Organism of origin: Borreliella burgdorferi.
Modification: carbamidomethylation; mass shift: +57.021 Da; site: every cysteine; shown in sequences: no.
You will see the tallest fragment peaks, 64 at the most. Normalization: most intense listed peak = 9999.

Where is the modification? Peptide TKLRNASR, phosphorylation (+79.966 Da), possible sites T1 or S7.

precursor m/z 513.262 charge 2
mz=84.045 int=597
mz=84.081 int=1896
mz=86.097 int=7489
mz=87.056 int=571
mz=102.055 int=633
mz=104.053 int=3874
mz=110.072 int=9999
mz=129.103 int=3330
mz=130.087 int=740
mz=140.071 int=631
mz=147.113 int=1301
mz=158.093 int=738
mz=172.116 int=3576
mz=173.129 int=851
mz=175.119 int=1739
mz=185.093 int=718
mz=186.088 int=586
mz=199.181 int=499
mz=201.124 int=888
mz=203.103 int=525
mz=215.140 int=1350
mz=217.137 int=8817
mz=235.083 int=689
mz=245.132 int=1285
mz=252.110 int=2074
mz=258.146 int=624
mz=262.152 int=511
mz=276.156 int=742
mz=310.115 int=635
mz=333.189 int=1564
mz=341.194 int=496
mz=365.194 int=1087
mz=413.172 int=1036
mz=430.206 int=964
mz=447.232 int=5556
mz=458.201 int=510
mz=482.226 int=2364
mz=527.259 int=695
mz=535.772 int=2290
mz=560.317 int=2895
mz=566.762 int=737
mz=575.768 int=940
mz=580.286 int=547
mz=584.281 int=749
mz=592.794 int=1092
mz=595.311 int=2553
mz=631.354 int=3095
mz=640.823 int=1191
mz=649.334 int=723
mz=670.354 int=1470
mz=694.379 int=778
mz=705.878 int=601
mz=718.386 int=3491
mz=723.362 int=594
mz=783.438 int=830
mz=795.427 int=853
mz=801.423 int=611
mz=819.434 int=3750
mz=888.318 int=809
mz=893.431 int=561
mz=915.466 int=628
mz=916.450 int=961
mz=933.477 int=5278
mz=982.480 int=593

T1 bears the modification, and the peptide is T(+79.97)KLRNASR. What is seen for b2 at 310.115, y3 at 333.189 and y4 at 447.232 fits T1 and does not fit S7.

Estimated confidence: 0.99
Matched peaks: imm K-NH3 84.08 | imm L/I 86.10 | imm N 87.06 | y1-NH3 158.09 | y1 175.12 | y2 262.15 | b2 310.12 | y3 333.19 | y4-NH3 430.21 | y4 447.23